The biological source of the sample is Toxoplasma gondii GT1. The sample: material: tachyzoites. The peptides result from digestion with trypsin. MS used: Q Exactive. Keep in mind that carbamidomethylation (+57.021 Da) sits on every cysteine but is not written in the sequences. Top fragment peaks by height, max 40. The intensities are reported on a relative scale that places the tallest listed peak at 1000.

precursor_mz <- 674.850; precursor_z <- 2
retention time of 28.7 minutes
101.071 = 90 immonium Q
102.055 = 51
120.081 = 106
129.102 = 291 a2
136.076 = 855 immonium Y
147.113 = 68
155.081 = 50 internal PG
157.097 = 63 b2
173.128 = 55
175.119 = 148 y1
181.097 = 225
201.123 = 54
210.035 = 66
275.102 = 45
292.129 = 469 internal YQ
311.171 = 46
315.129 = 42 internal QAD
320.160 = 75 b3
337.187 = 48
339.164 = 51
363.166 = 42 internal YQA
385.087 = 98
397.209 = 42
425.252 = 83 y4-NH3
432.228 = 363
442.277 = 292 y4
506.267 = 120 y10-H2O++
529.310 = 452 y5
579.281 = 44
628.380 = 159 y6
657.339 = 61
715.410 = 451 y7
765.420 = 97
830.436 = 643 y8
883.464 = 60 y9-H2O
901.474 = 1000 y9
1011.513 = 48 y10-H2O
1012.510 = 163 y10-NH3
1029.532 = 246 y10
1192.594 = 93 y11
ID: GVYQADSVSPGLR
Estimated confidence: high
Mods: none
Elemental formula: C58H93N17O20
Share of listed intensity explained: 80%
Organism: Toxoplasma gondii
Measured neutral mass: 1347.685 Da